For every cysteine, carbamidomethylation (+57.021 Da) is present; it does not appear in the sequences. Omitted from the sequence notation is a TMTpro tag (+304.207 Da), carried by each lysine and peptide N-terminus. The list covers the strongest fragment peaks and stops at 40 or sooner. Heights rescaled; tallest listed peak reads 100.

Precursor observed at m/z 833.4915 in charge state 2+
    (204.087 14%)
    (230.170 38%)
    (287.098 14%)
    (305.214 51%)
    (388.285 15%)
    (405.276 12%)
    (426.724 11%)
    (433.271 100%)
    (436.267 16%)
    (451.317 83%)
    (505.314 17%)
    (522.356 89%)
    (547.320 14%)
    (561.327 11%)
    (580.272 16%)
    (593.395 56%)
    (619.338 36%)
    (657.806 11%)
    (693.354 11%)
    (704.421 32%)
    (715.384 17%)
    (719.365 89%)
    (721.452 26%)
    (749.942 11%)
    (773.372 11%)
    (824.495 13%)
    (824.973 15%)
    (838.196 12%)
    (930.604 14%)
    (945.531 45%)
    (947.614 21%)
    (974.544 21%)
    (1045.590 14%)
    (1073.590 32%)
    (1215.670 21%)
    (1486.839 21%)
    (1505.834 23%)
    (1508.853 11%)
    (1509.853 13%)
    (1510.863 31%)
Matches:
* QNGDLLQAAK - secure
PTMs: only the fixed ones | Theoretical neutral mass: 1664.9707 Da | Matched intensity: 67% | Backbone bonds with an ion: 7 of 9 | Protein: Interferon-induced protein with tetratricopeptide repeats 3 (IFIT3, O14879) | Position in protein: 427-436 | Species: Homo sapiens | Neutral mass: 1664.968 Da | Order not shown by the fragments: G3-D4
Matched peaks: NGD internal 287.098 | intact tag 305.214 | a1 405.276 | b1 433.271 | y1 451.317 | y2 522.356 | b2 547.320 | y3 593.395 | y4-17 704.421 | b4 719.365 | y4 721.452 | prec-18(2+) 824.495 | prec-17(2+) 824.973 | y6-17 930.604 | b6 945.531 | y6 947.614 | a7 1045.590 | b7 1073.590 | b9 1215.670

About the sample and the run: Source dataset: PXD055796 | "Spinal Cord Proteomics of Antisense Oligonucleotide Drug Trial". Source organism: Homo sapiens. Recorded for this sample: run type: fraction series; material: spinal cord tissue; extract: high-pH reversed-phase peptide fraction; fraction: 86. Peptides were generated by digestion with trypsin. Run on Orbitrap Astral, fragmented with HCD.